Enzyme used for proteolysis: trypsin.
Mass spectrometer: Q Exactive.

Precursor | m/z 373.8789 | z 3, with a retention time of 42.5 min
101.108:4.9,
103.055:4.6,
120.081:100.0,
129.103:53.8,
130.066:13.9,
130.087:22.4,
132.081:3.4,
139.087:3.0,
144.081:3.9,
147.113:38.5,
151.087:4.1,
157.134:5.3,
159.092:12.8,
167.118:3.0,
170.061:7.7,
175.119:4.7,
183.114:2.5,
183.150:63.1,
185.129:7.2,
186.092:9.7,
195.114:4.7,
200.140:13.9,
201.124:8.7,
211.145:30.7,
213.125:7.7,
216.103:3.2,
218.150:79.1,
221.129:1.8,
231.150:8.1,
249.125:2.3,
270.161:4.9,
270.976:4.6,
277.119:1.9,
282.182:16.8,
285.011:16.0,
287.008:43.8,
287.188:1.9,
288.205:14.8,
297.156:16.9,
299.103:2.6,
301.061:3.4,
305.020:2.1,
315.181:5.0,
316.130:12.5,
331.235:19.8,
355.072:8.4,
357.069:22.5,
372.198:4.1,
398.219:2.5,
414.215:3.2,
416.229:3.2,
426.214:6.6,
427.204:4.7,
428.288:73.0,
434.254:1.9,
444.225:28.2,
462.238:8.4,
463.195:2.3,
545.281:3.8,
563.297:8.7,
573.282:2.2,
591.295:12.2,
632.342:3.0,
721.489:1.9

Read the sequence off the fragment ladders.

The neutral mass of the precursor (m/z 373.8789, 3+) is 1118.615 Da.

For the y series, read from the C-terminus and start from water plus a proton (19.018):
y1 147.113: +128.095 = K
y2 218.150: +71.037 = A
y3 331.235: +113.085 = L/I
y4 428.288: +97.053 = P
Step from the last y ion to MH+: 691.33 = a stretch that the mass alone does not identify

b ladder, read from the N-terminal end, beginning with a proton (1.007):
b2 315.181: +314.174 = a gap, perhaps K + W
b3 444.225: +129.044 = E
b4 591.295: +147.070 = F

Across the two ladders, b 591.295 to the complement of y 428.288: 101.05 = T

Reading, N- to C-terminus: [314.174 Da]EFTPLAK (unresolved stretches are given as masses). Read L as L or I.

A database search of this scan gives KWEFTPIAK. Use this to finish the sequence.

Gap 314.174 -> KW (314.174)
Its calculated mass is 1118.612 Da, and the precursor gives 1118.615.

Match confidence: almost certain, 99%
Interpreted peaks: 101.108 is a1, 120.081 is imm(F), 129.103 is y1-H2O, 130.087 is y1-NH3, 147.113 is y1, 157.134 is int. IA-CO, 159.092 is imm(W), 183.150 is int. PI-CO, 185.129 is int. IA, 200.140 is y2-H2O, 201.124 is y2-NH3, 211.145 is int. PI, 218.150 is y2, 221.129 is int. FT-CO, 249.125 is int. FT, 277.119 is int. EF, 282.182 is int. PIA, 287.188 is a2, 315.181 is b2, 316.130 is int. WE, 331.235 is y3, 416.229 is a3, 426.214 is b3-H2O, 428.288 is y4, 444.225 is b3, 563.297 is a4, 573.282 is b4-H2O, 591.295 is b4